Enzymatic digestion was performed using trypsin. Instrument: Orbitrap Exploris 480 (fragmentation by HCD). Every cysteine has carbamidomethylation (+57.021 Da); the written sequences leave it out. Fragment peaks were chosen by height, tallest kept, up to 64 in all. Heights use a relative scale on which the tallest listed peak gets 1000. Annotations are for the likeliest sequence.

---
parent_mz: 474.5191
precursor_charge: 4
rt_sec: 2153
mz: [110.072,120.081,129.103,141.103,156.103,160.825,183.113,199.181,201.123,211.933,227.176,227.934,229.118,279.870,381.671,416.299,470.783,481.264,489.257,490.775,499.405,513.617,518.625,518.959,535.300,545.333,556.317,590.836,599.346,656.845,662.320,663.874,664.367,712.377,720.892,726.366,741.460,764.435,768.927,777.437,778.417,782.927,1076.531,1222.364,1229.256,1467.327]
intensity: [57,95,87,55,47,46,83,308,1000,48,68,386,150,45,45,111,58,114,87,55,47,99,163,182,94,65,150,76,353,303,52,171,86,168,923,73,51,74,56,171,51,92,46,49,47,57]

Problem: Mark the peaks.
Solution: 416.299 y3+ +IRK | 545.333 y4+ +E | 741.460 y6+ +PV | 599.346 y9++ +HRY | 663.874 y10++ +E | 720.892 y11++ +N | 777.437 y12++ +I | 518.625 y12+++ | 556.317 y13+++ +L | 229.118 b2+ +DL | 129.103 y1-H2O+ | 590.836 y9-NH3++ | 712.377 y11-NH3++ | 768.927 y12-NH3++ | 201.123 a2+ | 199.181 LL-CO internal | 227.176 LL internal | 110.072 imm. H | 518.959 y12+++ 13C

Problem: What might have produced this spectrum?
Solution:
* DLLINEHRYPVEIRK (prob. 99%)

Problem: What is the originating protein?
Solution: 5'-nucleotidase domain-containing protein 3 (Nt5dc3, Q3UHB1, Mus musculus), residues 122 to 136; number of other genes with the same peptide: 1.

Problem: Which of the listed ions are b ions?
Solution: b2.

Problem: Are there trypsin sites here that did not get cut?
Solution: Missed cleavages: 2; C-terminal to R8 and R14.

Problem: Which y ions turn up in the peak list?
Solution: y3, y4, y6, y9, y10, y11, y12 and y13.